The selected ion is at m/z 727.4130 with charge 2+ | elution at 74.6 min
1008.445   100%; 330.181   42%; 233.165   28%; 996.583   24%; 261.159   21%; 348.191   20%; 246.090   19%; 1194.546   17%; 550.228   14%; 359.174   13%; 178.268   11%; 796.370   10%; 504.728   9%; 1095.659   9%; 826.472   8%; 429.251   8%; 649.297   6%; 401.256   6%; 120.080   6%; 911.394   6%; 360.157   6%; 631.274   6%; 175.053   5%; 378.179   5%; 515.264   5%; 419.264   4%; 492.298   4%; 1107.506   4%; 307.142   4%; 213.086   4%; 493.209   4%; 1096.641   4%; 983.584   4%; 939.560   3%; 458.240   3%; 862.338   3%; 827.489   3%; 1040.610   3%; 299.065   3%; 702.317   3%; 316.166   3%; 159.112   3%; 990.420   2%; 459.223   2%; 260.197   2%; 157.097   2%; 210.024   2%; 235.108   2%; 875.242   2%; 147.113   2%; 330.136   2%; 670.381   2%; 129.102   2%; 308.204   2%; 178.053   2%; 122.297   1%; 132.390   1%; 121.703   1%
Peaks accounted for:
y1: 147.113
y2: 260.197
y6: 670.381
y8: 826.472
y9: 939.560
y10: 996.583
y11: 1095.659
b1: 175.053
b2: 246.090
b3: 359.174
b4: 458.240
b5: 515.264
y1-H2O: 129.102
Sequences that fit:
1. (carb)-MALVGLGVSHSVLK (85%)
2. something unlisted (15%)
Precursor mass error: -0.6 ppm
Backbone bonds with an ion: 9 of 13
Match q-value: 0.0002
Protein: Cytochrome b-c1 complex subunit 2, mitochondrial (Uqcrc2, Q9DB77)
Organism: Mus musculus
Observed mass: 1452.811 Da
Order not fixed by the main ion series: G7-V8, S9-V12

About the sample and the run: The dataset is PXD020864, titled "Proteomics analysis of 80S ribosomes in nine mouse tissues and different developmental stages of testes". Biological source: Mus musculus. Recorded for this sample: material: liver; time: adult; extract: 80S ribosome (monosome) proteins. The peptides result from digestion with trypsin. Spectra were recorded on Orbitrap Fusion Lumos using HCD fragmentation.